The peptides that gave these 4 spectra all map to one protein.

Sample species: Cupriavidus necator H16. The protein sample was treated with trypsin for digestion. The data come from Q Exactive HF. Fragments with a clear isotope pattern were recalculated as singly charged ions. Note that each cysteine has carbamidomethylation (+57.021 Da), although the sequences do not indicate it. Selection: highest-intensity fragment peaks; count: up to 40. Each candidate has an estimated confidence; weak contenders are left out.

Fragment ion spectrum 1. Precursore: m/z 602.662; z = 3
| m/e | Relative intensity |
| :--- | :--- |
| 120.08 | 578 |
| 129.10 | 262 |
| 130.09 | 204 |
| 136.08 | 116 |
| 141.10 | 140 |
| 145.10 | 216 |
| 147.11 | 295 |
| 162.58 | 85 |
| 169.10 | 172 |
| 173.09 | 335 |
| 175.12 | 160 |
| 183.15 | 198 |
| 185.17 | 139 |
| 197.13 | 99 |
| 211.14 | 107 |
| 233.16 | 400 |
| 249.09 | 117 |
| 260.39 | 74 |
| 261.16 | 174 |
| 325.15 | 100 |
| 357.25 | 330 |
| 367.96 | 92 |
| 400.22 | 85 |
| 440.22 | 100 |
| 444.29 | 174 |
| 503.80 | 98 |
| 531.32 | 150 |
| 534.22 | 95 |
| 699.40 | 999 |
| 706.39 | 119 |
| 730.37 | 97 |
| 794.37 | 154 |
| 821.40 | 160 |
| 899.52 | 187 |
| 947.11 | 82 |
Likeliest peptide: LFADTM(ox)VITVPASSPIK
Est. probability: 99%
Close rivals: none found
Explained peaks:
120.08	immonium F
129.10	y1-H2O
130.09	y1-NH3
141.10	int. PA-CO
147.11	y1
169.10	int. PA
183.15	int. PI-CO
197.13	int. VP
211.14	int. PI
233.16	a2
249.09	int. TM(ox)
261.16	b2
357.25	y3
440.22	int. PASSP
444.29	y4
531.32	y5
699.40	y7
794.37	b7
899.52	y9

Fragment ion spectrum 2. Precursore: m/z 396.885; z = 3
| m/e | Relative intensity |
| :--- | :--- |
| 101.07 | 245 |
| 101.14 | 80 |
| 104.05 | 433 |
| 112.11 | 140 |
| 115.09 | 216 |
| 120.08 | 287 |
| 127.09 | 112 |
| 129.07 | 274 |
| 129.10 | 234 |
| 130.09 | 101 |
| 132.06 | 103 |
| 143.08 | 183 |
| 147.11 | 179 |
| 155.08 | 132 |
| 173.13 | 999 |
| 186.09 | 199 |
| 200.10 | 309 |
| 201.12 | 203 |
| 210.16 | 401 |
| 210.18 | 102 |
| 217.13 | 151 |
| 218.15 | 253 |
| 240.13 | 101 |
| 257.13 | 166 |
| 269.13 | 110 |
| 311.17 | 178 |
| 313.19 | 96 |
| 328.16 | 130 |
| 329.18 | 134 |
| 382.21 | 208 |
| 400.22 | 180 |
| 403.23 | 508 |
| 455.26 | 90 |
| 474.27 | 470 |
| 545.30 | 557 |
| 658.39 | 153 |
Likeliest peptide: SLGAAMIAAGQAK
Est. probability: 99%
Close rivals: none found
Explained peaks:
101.07	immonium Q
104.05	immonium M
115.09	int. AA-CO
129.07	int. GA
129.10	y1-H2O
130.09	y1-NH3
143.08	int. AA
147.11	y1
173.13	a2
186.09	int. GQ
200.10	int. QA
201.12	b2
218.15	y2
240.13	b3-H2O
257.13	int. AGQ
311.17	b4-H2O
313.19	int. LGAA
328.16	int. AAGQ
329.18	b4
382.21	b5-H2O
400.22	b5
403.23	y4
474.27	y5
545.30	y6
658.39	y7

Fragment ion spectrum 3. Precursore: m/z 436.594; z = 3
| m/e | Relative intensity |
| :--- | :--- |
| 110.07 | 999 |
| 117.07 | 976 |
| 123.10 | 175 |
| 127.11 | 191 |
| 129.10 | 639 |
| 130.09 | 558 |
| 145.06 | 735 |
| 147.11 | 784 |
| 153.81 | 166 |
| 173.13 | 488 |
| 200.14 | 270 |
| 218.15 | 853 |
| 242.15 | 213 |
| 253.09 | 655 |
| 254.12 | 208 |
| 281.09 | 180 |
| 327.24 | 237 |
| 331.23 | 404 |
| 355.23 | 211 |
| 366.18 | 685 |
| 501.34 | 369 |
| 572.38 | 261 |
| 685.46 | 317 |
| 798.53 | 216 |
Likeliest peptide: GSIDHILAGLIAK
Est. probability: 99%
Close rivals: none found
Explained peaks:
110.07	immonium H
117.07	a2
129.10	y1-H2O
130.09	y1-NH3
145.06	b2
147.11	y1
200.14	y2-H2O
218.15	y2
242.15	int. LAG
253.09	int. DH
331.23	y3
355.23	int. ILAG
366.18	int. IDH
501.34	y5
572.38	y6
685.46	y7

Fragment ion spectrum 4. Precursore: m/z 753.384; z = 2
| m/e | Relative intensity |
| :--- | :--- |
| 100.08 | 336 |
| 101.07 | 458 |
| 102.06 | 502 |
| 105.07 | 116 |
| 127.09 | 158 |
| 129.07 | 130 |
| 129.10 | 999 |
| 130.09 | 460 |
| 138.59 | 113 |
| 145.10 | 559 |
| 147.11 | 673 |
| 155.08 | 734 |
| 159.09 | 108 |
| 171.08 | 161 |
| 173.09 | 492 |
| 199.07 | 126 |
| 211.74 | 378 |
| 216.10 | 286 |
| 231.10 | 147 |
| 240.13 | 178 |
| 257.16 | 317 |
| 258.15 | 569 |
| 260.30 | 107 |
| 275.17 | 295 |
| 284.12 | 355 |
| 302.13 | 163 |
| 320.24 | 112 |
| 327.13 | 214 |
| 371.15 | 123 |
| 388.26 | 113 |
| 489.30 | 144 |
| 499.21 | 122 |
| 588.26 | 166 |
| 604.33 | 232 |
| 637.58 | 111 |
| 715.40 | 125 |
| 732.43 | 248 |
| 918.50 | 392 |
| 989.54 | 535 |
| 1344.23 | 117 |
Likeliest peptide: ATESQAWKDTLQK
Est. probability: 99%
Close rivals: none found
Explained peaks:
101.07	immonium Q
102.06	immonium E
129.10	y1-H2O
130.09	y1-NH3
145.10	a2
147.11	y1
155.08	b2-H2O
159.09	immonium W
173.09	b2
216.10	int. SQ
231.10	int. TE
257.16	y2-H2O
258.15	y2-NH3
275.17	y2
284.12	b3-H2O
302.13	b3
371.15	b4-H2O
489.30	y4
499.21	b5-H2O
588.26	b6
604.33	y5
715.40	y6-NH3
732.43	y6
918.50	y7
989.54	y8

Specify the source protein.
Probable extra-cytoplasmic solute receptor,putative component of transport system, tripartite tricarboxylate transport (TTT) family (H16_A3718, Q0K5E7).

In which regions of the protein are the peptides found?
SLGAAMIAAGQAK (51-63), LFADTMVITVPASSPIK (122-138), GSIDHILAGLIAK (162-174), ATESQAWKDTLQK (275-287).

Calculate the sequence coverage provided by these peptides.
Coverage by residue: 56 of 322 (17%).